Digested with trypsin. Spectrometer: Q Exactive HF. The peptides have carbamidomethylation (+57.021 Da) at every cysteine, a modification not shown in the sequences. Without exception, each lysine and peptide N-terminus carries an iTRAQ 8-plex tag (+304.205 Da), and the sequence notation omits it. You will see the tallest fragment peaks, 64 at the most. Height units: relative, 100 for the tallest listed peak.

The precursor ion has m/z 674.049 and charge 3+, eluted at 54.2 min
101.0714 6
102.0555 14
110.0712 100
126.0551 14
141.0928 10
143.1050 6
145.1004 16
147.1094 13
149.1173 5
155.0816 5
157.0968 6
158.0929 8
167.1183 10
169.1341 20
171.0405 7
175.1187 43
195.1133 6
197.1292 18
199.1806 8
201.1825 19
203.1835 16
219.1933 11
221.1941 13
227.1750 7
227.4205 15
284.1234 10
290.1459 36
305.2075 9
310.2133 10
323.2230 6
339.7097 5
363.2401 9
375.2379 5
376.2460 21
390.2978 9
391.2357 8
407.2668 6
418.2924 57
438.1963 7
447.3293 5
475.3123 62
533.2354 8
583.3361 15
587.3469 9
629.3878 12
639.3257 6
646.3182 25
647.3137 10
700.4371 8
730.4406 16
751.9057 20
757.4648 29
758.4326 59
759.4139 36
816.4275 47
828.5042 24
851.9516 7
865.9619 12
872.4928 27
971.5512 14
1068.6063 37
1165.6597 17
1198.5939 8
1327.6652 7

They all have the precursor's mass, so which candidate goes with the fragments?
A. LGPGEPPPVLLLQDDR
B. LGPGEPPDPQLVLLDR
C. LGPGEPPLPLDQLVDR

A = LGPGEPPPVLLLQDDR. Matched b and y ions per candidate: 14 for A, 9 for B and 10 for C.

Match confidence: firm
Assignments:
mz,ion
475.3123,b2
758.4326,b5
418.2924,b1
175.1187,y1
1068.6063,y9
290.1459,y2
759.4139,y6
872.4928,y7
646.3182,y5
169.1341,internal-PV-CO
197.1292,internal-PV
1165.6597,y10
730.4406,a5
583.3361,y10 2+
102.0555,imm. E
971.5512,y8
629.3878,b4
284.1234,internal-PGE
310.2133,internal-PVL
167.1183,internal-PP-CO
390.2978,a1
533.2354,y4
158.0929,y1-NH3
391.2357,internal-PPPV
199.1806,internal-LL-CO
227.1750,internal-LL
101.0714,imm. Q
407.2668,internal-PPVL
195.1133,internal-PP
447.3293,a2
155.0816,internal-GP